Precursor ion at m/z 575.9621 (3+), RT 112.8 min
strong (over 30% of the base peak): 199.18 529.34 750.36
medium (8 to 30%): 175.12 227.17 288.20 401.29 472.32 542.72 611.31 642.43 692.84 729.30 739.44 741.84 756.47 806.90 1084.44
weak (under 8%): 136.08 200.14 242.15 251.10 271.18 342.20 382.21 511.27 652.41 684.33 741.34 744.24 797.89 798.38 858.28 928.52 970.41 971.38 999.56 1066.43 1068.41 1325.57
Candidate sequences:
#1 LLDYAEAGDNIGALLR with a sodium ion in place of a proton (+21.982 Da); the site is not settled (confidence 90%)
Taxon: Bacillus atrophaeus
Fragment annotation: 175.12 y1, 288.20 y2, 401.29 y3, 472.32 y4, 529.34 y5, 642.43 y6, 756.47 y7, 928.52 y9, 999.56 y10, 611.31 y12^2+, 692.84 y13^2+, 750.36 y14^2+, 806.90 y15^2+, 227.17 b2, 342.20 b3, 970.41 b9, 1084.44 b10, 271.18 y2-NH3, 739.44 y7-NH3, 684.33 y13-NH3^2+, 741.34 y14-H2O^2+, 741.84 y14-NH3^2+, 797.89 y15-H2O^2+, 798.38 y15-NH3^2+, 199.18 a2, 242.15 int IGA, 136.08 imm(Y)

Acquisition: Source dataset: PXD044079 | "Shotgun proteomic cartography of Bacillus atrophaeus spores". The sample material stems from Bacillus atrophaeus ATCC 9372. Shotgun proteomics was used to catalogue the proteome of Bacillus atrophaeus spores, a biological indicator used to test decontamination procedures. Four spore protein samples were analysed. Experimental condition: strain: ATCC 9372; material: spores; extract: SDS-PAGE single band, trypsin digest. Protein digestion was performed with trypsin. Mass spectrometer: Q Exactive HF.